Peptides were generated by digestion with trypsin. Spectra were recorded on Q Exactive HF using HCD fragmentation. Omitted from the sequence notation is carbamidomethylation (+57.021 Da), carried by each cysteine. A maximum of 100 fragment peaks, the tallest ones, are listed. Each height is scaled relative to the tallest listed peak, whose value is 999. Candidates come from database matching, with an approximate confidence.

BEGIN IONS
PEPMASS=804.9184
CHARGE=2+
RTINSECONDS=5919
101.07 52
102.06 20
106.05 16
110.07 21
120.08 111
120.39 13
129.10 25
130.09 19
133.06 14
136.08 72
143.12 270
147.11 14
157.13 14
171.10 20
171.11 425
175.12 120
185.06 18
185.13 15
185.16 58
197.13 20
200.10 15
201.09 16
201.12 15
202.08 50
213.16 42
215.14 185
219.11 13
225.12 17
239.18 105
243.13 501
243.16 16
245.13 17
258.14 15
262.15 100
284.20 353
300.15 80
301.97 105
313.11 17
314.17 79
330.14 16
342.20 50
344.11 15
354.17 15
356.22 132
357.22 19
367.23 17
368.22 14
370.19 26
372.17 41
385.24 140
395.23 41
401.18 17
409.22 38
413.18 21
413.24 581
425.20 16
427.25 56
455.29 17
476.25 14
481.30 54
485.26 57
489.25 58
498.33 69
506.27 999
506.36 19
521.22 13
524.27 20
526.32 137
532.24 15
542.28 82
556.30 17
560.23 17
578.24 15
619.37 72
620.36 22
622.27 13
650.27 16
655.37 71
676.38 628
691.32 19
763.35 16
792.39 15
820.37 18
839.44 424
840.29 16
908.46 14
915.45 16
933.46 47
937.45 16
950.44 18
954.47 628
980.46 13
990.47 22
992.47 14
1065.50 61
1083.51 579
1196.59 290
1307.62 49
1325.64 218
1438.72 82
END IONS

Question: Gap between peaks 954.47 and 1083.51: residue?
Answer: The observed gap, 129.04, agrees with the residue mass of glutamate (E), 129.04.

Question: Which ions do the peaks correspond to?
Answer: {"175.12": "y1", "262.15": "y2", "409.22": "y3", "506.27": "y4", "676.38": "y6", "839.44": "y7", "954.47": "y8", "1083.51": "y9", "1196.59": "y10", "1325.64": "y11", "1438.72": "y12", "171.11": "b2", "284.20": "b3", "413.24": "b4", "526.32": "b5", "655.37": "b6", "933.46": "b8", "990.47": "b9", "245.13": "y2-NH3", "489.25": "y4-NH3", "1065.50": "y9-H2O", "1307.62": "y11-H2O", "395.23": "b4-H2O", "915.45": "b8-H2O", "143.12": "a2", "385.24": "a4", "498.33": "a5", "185.16": "internal VI-CO", "213.16": "internal VI", "215.14": "internal IE-CO", "225.12": "internal IE-H2O", "243.13": "internal IE", "342.20": "internal VIE", "354.17": "internal ELE-H2O", "356.22": "internal IEL", "372.17": "internal ELE", "455.29": "internal VIEL", "485.26": "internal IELE", "521.22": "internal LEN[Deamidated]Y", "102.06": "immonium E", "120.08": "immonium F", "136.08": "immonium Y"}

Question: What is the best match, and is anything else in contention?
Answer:
1. AVIELEN[Deamidated]YGLPFSR | 99%